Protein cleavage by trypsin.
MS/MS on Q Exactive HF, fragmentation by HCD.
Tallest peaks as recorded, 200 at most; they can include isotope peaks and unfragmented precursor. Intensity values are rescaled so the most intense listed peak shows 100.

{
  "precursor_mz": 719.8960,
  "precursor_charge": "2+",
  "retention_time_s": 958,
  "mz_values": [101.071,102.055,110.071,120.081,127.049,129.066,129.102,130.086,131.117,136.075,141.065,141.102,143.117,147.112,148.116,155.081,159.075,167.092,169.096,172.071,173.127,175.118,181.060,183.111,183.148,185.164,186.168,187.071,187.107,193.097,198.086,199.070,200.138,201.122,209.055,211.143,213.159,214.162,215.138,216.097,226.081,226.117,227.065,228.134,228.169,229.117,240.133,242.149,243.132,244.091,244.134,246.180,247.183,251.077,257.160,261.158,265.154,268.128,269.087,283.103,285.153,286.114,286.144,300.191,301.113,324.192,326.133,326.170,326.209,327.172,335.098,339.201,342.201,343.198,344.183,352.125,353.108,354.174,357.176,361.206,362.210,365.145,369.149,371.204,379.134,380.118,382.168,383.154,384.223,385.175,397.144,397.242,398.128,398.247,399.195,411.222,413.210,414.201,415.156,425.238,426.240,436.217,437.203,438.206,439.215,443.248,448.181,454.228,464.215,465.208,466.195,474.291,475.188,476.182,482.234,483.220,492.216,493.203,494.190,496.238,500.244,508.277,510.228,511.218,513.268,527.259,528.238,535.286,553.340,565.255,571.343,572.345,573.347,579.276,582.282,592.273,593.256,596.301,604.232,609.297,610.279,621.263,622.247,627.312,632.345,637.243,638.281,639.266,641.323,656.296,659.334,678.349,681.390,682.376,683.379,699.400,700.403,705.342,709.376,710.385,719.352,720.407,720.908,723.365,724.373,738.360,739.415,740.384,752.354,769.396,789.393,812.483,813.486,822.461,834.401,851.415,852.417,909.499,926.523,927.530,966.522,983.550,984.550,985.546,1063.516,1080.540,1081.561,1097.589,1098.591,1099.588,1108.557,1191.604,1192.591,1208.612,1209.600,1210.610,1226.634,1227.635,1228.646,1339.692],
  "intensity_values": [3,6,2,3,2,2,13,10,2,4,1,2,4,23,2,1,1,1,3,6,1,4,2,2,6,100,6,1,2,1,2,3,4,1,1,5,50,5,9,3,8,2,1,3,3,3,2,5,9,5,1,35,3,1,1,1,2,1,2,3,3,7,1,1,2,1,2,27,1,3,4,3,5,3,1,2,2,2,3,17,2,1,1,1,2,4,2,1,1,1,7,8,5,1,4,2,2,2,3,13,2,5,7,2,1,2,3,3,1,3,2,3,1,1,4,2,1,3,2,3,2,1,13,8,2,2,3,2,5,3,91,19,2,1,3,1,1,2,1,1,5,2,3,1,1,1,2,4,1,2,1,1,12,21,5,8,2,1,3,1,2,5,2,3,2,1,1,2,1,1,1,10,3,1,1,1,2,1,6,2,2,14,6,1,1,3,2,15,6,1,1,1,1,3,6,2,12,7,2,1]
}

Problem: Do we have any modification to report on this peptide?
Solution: None to report.

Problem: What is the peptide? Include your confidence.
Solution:
  VLENGNIQPLDVK (near certain)

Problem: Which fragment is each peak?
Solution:
101.071  imm Q
102.055  imm E
129.102  y1-H2O
130.086  y1-NH3
147.112  y1
148.116  y1 isotope
172.071  NG internal
183.148  PL-CO internal
185.164  a2
186.168  a2 isotope
200.138  NI-CO internal
201.122  LD-CO internal
211.143  PL internal
213.159  b2
214.162  b2 isotope
215.138  LE-CO internal
216.097  EN-CO internal
226.081  EN-H2O internal
226.117  QP internal
228.134  NI internal
228.169  y2-H2O
229.117  LD internal
242.149  IQ internal
243.132  LE internal
244.091  EN internal
244.134  LE internal isotope
246.180  y2
247.183  y2 isotope
283.103  ENG-H2O internal
285.153  GNI internal
286.114  NGN internal
301.113  ENG internal
324.192  b3-H2O
326.170  PLD internal
327.172  PLD internal isotope
339.201  IQP internal
342.201  b3
343.198  y3-H2O
344.183  y3-NH3
357.176  LEN internal
361.206  y3
362.210  y3 isotope
399.195  NGNI internal
413.210  GNIQ internal
415.156  ENGN internal
425.238  PLDV internal
426.240  PLDV internal isotope
439.215  b4-NH3
454.228  QPLD internal
474.291  y4
496.238  b5-NH3
513.268  b5
571.343  y5
572.345  y5 isotope
573.347  y5 2nd isotope
609.297  b6-H2O
610.279  b6-NH3
627.312  b6
681.390  y6-H2O
682.376  y6-NH3
683.379  y6-NH3 isotope
699.400  y6
700.403  y6 isotope
723.365  b7-NH3
724.373  b7-NH3 isotope
740.384  b7
812.483  y7
813.486  y7 isotope
851.415  b8-NH3
909.499  y8-NH3
926.523  y8
927.530  y8 isotope
966.522  y9-NH3
983.550  y9
984.550  y9 isotope
985.546  y9 2nd isotope
1097.589  y10
1098.591  y10 isotope
1099.588  y10 2nd isotope
1208.612  y11-H2O
1209.600  y11-NH3
1210.610  y11-NH3 isotope
1226.634  y11
1227.635  y11 isotope
1228.646  y11 2nd isotope

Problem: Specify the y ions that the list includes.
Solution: y1, y2, y3, y4, y5, y6, y7, y8, y9, y10 and y11.

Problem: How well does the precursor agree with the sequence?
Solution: theoretical_mz=719.8986; error=-3.7 ppm.

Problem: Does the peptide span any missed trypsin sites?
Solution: Count: 0.